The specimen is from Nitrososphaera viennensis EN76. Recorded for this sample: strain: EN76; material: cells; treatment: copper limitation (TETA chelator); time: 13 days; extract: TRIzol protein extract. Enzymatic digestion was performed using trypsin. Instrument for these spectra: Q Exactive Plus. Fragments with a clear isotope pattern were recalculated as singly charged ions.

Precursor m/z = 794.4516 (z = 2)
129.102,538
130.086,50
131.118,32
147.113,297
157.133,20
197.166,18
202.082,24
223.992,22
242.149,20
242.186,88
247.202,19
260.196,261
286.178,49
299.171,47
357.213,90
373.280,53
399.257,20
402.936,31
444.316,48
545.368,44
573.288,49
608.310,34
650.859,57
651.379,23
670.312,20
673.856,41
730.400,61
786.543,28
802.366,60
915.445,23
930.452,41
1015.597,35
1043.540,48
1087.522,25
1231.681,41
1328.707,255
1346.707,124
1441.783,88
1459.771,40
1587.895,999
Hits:
  KLDTDNDKITALIK [near certain, 99%]
PTMs: none | Elemental formula: C69H122N18O24 | Calculated monoisotopic mass: 1586.8879 Da | Bond coverage: 11 of 13
Interpreted peaks: 1587.90: precursor | 129.10: y1-H2O | 147.11: y1 | 260.20: y2 | 1328.71: b12 | 1346.71: y12 | 357.21: b3 | 1441.78: b13 | 242.19: b2 | 730.40: y13++ | 802.37: b7 | 373.28: y3 | 130.09: y1-NH3 | 286.18: internal ITA | 573.29: b5 | 1043.54: b9 | 444.32: y4 | 545.37: y5 | 673.86: y12++ | 1231.68: y11 | 930.45: b8 | 1015.60: y9 | 608.31: b11++ | 786.54: y7 | 399.26: internal ITAL | 670.31: b6-NH3